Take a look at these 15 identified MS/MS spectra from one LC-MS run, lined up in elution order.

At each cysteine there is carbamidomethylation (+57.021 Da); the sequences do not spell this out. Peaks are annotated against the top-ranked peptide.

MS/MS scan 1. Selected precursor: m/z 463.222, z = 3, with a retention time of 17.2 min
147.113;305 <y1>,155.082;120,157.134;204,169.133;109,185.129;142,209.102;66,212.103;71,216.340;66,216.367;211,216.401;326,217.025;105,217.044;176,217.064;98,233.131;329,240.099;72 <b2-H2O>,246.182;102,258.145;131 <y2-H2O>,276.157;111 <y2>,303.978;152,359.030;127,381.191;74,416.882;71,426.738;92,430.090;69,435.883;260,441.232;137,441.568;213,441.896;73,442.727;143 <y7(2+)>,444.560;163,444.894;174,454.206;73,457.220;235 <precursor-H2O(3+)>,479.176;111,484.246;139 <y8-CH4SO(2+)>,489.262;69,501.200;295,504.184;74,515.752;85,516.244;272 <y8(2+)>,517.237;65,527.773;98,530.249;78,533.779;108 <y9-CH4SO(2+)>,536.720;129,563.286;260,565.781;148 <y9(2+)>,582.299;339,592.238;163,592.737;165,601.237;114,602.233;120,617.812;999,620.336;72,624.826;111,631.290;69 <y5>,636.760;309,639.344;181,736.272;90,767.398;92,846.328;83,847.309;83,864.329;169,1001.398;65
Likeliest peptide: QEVM(ox)RPPEEEK (probable)

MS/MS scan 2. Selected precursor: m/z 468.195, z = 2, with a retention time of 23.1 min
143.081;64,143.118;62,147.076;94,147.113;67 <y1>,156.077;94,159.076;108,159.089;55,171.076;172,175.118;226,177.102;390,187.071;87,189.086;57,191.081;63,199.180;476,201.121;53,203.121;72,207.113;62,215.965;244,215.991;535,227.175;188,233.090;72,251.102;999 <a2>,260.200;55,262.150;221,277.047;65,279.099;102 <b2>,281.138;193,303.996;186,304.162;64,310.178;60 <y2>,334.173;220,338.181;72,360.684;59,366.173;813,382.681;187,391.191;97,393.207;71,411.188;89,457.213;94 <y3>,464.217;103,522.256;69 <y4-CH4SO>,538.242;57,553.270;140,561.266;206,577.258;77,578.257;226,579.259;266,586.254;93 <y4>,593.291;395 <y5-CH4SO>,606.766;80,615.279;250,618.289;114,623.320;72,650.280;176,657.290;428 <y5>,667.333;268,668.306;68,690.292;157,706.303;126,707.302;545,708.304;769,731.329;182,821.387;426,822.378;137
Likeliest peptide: DYAEM(ox)YK (probable)

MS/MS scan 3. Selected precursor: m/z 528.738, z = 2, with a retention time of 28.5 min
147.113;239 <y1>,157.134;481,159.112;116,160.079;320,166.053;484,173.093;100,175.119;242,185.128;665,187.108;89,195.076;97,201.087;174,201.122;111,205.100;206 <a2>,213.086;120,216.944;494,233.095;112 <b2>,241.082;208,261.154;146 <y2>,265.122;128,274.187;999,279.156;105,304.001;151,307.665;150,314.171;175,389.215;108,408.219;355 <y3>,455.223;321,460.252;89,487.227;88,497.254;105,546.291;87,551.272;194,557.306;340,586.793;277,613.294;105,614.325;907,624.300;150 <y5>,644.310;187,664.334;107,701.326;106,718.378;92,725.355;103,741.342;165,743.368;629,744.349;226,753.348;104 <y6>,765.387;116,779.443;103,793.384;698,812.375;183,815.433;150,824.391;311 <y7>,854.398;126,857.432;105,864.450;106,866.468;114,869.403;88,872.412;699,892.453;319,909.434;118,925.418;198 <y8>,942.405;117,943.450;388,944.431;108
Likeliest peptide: MTAETDFNK (probable)
Likely co-fragmented peptide: LAEEGPADVR, 2+, precursor 528.77. Ions: y1 175.119, b2 185.128, y2 274.187, b3 314.171, y3 389.215, y4 460.252, y5 557.306, y6 614.325, y7 743.368, y8 872.412, y9 943.450

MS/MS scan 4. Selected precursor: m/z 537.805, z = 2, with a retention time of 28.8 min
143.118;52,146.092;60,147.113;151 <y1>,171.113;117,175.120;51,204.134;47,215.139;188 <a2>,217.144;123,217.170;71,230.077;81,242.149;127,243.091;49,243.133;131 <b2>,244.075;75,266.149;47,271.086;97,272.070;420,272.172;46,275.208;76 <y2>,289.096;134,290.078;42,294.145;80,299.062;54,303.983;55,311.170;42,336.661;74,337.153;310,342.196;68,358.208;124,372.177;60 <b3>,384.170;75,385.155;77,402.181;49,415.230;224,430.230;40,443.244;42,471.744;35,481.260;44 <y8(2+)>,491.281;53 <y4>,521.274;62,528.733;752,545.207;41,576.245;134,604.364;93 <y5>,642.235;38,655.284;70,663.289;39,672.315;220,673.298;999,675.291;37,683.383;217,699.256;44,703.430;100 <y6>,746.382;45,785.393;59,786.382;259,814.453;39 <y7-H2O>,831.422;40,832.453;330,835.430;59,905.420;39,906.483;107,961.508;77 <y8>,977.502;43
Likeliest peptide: LEEVLTDKK (probable)
Likely co-fragmented peptide: VAASNIVQM(ox)K, 2+, precursor 538.79. Ions: b2 171.113, b3 242.149, y2 294.145, y4 521.274, y7 835.430, y9 977.502

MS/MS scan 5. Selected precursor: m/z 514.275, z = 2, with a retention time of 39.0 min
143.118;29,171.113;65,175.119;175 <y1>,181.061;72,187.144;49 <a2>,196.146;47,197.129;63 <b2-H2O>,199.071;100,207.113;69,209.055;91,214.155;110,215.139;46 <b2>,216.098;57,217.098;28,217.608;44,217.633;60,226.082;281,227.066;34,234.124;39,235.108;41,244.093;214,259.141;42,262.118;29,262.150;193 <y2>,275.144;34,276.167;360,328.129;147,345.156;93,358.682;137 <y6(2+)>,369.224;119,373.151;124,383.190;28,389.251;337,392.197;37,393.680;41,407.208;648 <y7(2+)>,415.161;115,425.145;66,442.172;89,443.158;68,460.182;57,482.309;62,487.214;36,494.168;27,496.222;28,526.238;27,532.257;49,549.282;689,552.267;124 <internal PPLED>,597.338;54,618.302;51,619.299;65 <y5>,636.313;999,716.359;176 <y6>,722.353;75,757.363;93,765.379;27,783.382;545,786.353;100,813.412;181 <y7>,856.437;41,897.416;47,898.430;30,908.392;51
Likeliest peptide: LTPPLEDSR (secure)
Likely co-fragmented peptide: ENFSCLTR, 2+, precursor 513.74. Ions: b2 244.093, y2 276.167, y3 389.251, y4 549.282, y5 636.313, y6 783.382

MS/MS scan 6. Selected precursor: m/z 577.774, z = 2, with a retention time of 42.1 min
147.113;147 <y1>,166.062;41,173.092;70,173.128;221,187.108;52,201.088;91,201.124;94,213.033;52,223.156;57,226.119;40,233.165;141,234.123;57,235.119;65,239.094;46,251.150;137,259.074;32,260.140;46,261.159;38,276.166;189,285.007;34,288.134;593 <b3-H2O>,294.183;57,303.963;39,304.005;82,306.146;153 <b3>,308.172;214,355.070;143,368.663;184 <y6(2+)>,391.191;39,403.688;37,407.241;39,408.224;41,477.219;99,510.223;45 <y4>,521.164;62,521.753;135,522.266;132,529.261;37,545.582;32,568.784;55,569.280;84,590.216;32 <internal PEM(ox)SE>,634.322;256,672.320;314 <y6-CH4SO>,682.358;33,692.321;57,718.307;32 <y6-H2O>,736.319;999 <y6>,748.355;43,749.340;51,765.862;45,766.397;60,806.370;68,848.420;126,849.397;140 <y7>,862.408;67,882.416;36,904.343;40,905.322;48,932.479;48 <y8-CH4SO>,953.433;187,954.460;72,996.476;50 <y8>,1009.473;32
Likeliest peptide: GTFLPEM(ox)SEK (secure)

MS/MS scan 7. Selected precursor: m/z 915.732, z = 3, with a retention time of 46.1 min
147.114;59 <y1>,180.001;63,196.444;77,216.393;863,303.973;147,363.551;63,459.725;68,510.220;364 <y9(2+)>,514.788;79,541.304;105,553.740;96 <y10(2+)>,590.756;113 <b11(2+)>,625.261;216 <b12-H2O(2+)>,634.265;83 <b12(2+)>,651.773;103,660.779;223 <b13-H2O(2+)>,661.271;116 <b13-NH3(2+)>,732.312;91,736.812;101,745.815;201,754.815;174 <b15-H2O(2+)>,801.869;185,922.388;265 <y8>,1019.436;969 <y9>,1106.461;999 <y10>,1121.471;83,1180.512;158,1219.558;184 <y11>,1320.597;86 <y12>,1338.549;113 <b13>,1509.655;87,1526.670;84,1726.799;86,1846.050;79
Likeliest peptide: TDATDGRDYNASASTISPPSSMEEDK (probable)

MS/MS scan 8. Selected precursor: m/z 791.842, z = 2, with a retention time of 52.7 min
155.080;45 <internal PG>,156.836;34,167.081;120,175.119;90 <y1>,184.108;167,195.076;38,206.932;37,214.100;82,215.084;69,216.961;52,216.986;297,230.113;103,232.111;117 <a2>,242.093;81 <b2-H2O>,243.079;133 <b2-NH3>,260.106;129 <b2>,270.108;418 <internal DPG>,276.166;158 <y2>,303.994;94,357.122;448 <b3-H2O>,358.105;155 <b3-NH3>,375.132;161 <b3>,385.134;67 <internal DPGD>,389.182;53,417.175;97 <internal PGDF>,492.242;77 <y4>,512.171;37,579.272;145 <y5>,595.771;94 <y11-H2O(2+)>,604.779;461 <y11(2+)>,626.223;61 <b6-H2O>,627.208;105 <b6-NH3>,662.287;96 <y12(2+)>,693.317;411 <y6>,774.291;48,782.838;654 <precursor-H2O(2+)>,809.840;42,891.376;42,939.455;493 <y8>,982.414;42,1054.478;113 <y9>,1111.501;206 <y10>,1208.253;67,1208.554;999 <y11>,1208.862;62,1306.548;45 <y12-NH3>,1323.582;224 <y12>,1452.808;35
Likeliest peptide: QMDPGDFVNSSETR (secure)

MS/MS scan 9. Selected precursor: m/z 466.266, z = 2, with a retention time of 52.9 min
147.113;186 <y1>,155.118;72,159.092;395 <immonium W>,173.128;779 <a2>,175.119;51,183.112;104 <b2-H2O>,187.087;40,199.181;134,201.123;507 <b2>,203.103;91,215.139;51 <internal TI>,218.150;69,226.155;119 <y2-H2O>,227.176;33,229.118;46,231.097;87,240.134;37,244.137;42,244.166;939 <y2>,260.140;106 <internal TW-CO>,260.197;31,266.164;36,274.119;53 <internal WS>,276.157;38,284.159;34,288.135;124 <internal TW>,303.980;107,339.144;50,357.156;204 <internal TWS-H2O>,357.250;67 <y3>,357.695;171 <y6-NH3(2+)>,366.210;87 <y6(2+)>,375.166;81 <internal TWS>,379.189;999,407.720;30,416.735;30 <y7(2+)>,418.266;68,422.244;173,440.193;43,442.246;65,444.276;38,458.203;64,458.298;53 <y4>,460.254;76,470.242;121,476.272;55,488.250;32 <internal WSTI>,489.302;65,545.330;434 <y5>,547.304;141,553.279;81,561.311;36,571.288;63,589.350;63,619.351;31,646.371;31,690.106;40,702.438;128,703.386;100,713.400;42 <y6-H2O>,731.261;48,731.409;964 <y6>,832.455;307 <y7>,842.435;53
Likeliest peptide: VTWSTIPK (secure)

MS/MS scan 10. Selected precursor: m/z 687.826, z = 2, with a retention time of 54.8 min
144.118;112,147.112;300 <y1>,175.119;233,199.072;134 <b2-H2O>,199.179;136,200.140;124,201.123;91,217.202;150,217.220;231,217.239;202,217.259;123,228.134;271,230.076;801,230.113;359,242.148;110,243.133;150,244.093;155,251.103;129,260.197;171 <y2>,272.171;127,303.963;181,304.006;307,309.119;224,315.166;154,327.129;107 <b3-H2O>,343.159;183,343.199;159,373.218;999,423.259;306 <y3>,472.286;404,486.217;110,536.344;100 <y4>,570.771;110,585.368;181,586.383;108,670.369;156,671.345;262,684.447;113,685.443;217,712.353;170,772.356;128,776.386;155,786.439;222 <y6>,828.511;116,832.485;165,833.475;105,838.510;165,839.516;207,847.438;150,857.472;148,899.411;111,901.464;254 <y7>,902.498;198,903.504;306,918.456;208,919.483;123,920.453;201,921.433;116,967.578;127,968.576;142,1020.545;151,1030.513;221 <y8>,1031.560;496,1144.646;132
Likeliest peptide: ESQEDSYIYLK (probable)
Likely co-fragmented peptide: DNIQAM(ox)VIVPTR, 2+, precursor 686.87. Ions: y1 175.119, b2 230.076, b3 343.159, y3 373.218, y4 472.286, y5 585.368

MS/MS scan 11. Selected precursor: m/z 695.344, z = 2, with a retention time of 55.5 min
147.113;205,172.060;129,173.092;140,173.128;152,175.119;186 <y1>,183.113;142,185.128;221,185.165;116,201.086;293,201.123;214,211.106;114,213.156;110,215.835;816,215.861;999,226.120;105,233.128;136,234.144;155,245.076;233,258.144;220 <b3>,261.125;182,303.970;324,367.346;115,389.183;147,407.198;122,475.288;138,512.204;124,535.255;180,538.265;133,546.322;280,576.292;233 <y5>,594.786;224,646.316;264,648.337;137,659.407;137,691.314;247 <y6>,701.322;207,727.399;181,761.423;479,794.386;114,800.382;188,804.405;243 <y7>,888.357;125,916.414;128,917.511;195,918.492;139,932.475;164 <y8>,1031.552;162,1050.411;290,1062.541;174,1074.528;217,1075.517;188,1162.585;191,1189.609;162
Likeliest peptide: GVTAEQLDALGCR (probable)

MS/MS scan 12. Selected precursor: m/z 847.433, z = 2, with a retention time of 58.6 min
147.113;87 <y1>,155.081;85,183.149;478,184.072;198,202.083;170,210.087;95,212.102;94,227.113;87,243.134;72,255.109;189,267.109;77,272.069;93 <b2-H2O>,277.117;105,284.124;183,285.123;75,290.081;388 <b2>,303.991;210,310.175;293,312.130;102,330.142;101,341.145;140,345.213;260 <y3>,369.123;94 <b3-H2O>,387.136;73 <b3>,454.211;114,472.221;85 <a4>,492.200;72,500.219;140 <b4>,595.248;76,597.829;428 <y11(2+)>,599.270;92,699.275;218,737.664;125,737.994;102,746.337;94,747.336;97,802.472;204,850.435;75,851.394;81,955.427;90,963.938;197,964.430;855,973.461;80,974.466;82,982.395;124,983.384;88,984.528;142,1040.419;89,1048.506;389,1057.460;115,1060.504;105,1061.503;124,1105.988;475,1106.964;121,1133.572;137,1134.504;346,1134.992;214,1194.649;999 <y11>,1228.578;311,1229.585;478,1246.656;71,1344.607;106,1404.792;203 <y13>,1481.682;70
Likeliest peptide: ECPIPNVQNSPIPTK (probable)
Likely co-fragmented peptide: GGSAGPGEPEYGHDPASGGIFSSDYK, 3+, precursor 847.04. Ions: b3 202.083, y2 310.175, b5 330.142, y5 599.270, y6 746.337, y9 973.461, y10 1060.504

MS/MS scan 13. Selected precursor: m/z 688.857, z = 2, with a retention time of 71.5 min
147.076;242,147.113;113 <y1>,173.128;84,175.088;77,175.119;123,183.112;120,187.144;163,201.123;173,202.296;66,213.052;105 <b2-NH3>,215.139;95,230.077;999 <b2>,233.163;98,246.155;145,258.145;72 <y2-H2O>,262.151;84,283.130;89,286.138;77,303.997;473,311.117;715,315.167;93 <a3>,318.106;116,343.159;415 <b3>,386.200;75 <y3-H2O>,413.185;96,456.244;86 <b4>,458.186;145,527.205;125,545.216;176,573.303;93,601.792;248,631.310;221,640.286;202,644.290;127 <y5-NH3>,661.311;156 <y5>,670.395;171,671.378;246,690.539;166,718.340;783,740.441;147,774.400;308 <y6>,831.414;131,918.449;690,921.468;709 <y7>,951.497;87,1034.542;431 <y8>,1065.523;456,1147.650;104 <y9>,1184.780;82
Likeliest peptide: DNILFLQEQEK (secure)

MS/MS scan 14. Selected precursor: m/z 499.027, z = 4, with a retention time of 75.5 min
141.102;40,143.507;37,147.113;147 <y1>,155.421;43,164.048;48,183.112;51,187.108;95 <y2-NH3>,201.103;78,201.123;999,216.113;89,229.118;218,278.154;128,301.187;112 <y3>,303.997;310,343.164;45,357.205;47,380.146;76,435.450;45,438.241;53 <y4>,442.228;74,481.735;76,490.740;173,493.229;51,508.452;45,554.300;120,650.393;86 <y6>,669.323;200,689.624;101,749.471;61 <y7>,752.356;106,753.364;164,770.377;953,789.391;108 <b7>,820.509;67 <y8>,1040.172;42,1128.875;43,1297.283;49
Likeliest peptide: GVDRTPYLGDVAVIVHPGK (probable)

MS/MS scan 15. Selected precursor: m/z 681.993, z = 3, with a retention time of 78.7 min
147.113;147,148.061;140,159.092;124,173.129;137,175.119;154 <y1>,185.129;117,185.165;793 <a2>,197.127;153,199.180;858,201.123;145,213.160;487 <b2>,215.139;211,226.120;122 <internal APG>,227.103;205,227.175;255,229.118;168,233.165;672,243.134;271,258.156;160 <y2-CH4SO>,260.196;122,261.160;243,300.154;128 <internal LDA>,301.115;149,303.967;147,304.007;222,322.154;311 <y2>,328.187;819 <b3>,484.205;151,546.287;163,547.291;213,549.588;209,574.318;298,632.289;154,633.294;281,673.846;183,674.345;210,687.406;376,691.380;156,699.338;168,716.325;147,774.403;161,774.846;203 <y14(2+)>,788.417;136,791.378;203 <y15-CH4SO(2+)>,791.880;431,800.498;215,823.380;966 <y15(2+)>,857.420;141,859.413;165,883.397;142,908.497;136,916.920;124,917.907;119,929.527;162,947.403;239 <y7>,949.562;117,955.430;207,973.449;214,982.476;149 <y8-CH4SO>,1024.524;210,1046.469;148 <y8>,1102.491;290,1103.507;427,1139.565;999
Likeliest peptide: VLDAPGGGSMLVMEHLDM(ox)R (probable)

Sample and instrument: Sample organism: Bos taurus. Experimental condition: material: hypothalamic arcuate nucleus. The proteins had been digested by trypsin. Spectra were recorded on Q Exactive HF using HCD fragmentation.